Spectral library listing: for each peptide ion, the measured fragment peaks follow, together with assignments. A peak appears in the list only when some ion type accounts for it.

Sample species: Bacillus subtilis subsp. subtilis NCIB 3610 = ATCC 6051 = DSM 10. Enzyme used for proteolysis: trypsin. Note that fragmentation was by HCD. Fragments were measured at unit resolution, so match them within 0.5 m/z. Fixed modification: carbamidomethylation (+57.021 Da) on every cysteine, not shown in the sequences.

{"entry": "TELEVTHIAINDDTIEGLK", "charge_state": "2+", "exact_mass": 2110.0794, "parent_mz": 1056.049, "mz_values": [203.15, 231.09, 260.17, 317.31, 344.20, 428.13, 446.17, 473.09, 554.24, 559.18, 572.23, 655.13, 660.28, 673.22, 719.67, 770.26, 775.27, 782.31, 792.37, 810.23, 811.33, 923.34, 924.38, 940.97, 994.50, 1004.38, 1047.26, 1107.60, 1117.49, 1188.60, 1189.62], "intensity_values": [15, 54, 12, 69, 41, 27, 57, 66, 15, 21, 15, 17, 31, 28, 20, 15, 25, 23, 36, 45, 17, 54, 20, 22, 37, 37, 19, 22, 27, 100, 61], "ann": ["a2", "b2", "y2", "y3", "b3", "y4-H2O", "y4", "b4", "b5-H2O", "y5", "b5", "b6-H2O", "y6", "b6", "y13++", "y14++", "y7", "a7", "b7-H2O", "b7", "b7 isotope", "b8", "b8 isotope", "y17++", "b9", "y9", "precursor-H2O++", "b10", "y10", "y11", "y11 isotope"]}
How sure: 99%